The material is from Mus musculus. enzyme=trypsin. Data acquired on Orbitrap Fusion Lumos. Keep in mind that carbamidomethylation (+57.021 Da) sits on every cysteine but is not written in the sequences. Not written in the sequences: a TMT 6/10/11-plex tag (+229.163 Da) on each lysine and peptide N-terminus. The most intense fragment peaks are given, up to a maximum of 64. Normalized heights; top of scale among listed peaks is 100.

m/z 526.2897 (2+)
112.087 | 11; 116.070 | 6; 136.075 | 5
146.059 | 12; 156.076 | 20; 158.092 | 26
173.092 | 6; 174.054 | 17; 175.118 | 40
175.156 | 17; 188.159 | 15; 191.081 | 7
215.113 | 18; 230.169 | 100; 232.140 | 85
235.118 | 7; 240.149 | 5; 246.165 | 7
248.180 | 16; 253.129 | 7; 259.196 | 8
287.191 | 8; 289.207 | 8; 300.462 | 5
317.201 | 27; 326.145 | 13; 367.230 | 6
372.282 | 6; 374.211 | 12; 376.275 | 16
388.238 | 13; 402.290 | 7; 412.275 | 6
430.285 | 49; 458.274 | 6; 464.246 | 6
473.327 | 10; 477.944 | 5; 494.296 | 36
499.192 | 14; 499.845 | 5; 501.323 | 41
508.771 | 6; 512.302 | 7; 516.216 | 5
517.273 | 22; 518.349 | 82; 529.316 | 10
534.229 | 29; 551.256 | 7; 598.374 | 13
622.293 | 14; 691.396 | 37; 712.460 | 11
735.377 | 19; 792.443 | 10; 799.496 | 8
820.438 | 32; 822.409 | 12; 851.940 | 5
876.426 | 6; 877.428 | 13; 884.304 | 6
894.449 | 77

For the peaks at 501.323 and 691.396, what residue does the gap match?
Subtraction gives 190.073, which matches the residue mass of tryptophan (W) with oxidation to kynurenine (190.074).

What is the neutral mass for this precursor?
Mass (neutral) 1050.565 Da, computed as (m/z − 1.00728) × 2.

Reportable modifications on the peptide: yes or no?
Yep: oxidation to kynurenine on W4.

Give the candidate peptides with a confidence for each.
SLAW[Trp->Kynurenin]EGR
Confidence in the match: 90%

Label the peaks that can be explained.
ion	m/z
R-NH3 immonium	112.087
y1-NH3	158.092
y1	175.118
y2-NH3	215.113
intact tag	230.169
y2	232.140
a1	289.207
b1	317.201
a2	402.290
b2-H2O	412.275
b2	430.285
a3	473.327
b3	501.323
y4-NH3	534.229
y4	551.256
y5	622.293
b4	691.396
y6	735.377
a5	792.443
b5	820.438